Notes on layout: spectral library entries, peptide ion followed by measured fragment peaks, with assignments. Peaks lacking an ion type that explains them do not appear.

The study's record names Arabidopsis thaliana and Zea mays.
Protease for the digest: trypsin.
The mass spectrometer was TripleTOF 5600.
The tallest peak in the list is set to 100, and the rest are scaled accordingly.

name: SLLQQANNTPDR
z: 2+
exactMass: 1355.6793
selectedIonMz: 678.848
peaks:
  173.132: 41  # a2
  175.124: 21  # y1
  201.124: 55  # b2
  242.154: 24  # LQ internal
  290.152: 10  # y2
  314.210: 21  # b3
  355.238: 10  # LLQ internal
  370.171: 13  # y3-17
  387.196: 68  # y3
  388.193: 11  # y3 isotope
  488.254: 17  # y4
  570.288: 18  # y10-17^2
  584.276: 11  # y5-18
  585.263: 11  # y5-17
  602.312: 21  # y5
  716.329: 52  # y6
  770.370: 24  # y7-17
  787.385: 86  # y7
  898.422: 17  # y8-17
  915.449: 100  # y8
  1025.478: 12  # y9-18
  1026.473: 24  # y9-17
  1043.465: 42  # y9
  1156.569: 71  # y10
Estimated confidence: 99%

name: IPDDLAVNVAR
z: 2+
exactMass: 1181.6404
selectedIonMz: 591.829
peaks:
  246.150: 19  # y2
  441.192: 44  # b4
  526.300: 27  # y10-18^2
  535.273: 44  # y10^2
  558.334: 54  # y5
  629.386: 100  # y6
  742.470: 58  # y7
  857.466: 52  # y8
  954.515: 14  # y9-18
  972.502: 90  # y9
  1069.553: 50  # y10
  1182.641: 84  # prec
Estimated confidence: 99%